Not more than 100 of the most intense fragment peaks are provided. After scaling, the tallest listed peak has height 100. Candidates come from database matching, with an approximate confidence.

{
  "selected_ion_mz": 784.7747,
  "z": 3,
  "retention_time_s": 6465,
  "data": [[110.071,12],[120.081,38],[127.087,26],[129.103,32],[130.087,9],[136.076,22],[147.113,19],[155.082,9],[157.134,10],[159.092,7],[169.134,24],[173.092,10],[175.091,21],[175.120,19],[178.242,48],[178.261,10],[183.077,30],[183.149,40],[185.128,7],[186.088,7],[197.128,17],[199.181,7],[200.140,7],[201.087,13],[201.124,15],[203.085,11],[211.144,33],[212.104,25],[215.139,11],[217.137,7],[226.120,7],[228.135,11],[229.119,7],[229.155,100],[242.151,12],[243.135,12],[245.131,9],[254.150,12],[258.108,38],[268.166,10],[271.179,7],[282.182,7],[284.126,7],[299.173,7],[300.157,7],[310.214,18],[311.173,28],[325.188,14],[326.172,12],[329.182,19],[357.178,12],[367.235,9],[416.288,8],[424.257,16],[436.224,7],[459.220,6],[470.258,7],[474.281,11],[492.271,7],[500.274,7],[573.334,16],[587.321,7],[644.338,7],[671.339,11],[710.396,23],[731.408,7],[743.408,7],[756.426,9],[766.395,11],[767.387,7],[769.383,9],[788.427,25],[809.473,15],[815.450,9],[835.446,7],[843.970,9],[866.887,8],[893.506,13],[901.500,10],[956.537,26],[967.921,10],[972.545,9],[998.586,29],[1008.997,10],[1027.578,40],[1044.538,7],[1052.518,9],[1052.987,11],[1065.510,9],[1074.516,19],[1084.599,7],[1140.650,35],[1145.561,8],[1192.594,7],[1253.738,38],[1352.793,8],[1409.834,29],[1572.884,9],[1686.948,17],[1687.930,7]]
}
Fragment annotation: y1 +R at 175.120, y5 at 573.334, y6 +H at 710.396, y7 +V at 809.473, y8 +F at 956.537, y9 +A at 1027.578, y10 +L at 1140.650, y11 +L at 1253.738, y12 +V at 1352.793, y13 +G at 1409.834, y14 +Y at 1572.884, y15 +N at 1686.948, y15++ at 843.970, y16++ +V at 893.506, y18++ +PI at 998.586, b2 +EA at 201.087, b3 +G at 258.108, b4 +V at 357.178, y8-NH3++ at 470.258, y15-NH3++ at 835.446, b2-H2O at 183.077, b5-H2O at 436.224, a2 at 173.092, a4 at 329.182, internal-AGV at 228.135, internal-GVP at 254.150, internal-VPI at 310.214, internal-AGVP at 325.188, internal-GVPI at 367.235, internal-PIVN at 424.257, internal-PIVNY at 587.321, internal-PIVNYG at 644.338, H immonium at 110.071, F immonium at 120.081, Y immonium at 136.076
Peptide candidates:
  EAGVPIVNYGVLLAFVHGVLER, probability 0.99
Cleavages seen: 16 of 21; Observed mass: 2351.302 Da; Order taken from the database: E1-A2, P5-I6, G18-E21

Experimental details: The sample was prepared from Moorella thermoacetica ATCC 39073. Sample conditions: strain: ATCC 39073. Protease: trypsin. Spectra were recorded on Orbitrap Fusion Lumos using HCD fragmentation.